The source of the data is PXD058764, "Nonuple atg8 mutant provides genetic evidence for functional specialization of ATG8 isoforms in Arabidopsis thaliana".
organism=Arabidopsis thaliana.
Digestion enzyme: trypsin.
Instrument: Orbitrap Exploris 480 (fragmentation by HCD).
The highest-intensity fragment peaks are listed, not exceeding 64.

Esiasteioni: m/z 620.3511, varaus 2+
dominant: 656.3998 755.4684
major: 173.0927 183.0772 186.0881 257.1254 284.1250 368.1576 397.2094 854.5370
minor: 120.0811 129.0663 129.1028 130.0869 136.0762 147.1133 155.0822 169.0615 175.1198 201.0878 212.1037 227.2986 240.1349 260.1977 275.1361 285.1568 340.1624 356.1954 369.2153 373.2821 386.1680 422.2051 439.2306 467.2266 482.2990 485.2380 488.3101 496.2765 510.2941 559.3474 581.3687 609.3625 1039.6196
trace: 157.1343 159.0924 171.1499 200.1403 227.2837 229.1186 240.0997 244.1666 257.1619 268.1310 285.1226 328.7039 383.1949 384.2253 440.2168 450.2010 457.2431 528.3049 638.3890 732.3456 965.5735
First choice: EAGQVVPADLLK
Confidence: 99%
Other candidates: none in contention
Formula: C55H94N14O18 | Calculated monoisotopic mass: 1238.6871 Da | Precursor mass error: +0.5 ppm | Backbone bonds with an ion: 9 of 11 | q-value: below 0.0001 | Order not shown by the fragments: E1-A2, G3-Q4
Interpreted peaks: 129.0663 = int. AG, 129.1028 = y1-H2O, 130.0869 = y1-NH3, 147.1133 = y1, 173.0927 = a2, 183.0772 = b2-H2O, 186.0881 = int. GQ, 201.0878 = b2, 229.1186 = int. DL, 240.0997 = b3-H2O, 257.1254 = int. AGQ, 260.1977 = y2, 284.1250 = int. PAD, 285.1568 = int. GQV, 328.7039 = y6^2+, 356.1954 = int. AGQV, 368.1576 = b4-H2O, 373.2821 = y3, 383.1949 = int. VPAD, 384.2253 = int. GQVV, 386.1680 = b4, 397.2094 = int. PADL, 457.2431 = a5, 467.2266 = b5-H2O, 485.2380 = b5, 488.3101 = y4, 510.2941 = int. PADLL, 559.3474 = y5, 638.3890 = y6-H2O, 656.3998 = y6, 755.4684 = y7, 854.5370 = y8, 965.5735 = y9-NH3, 1039.6196 = y10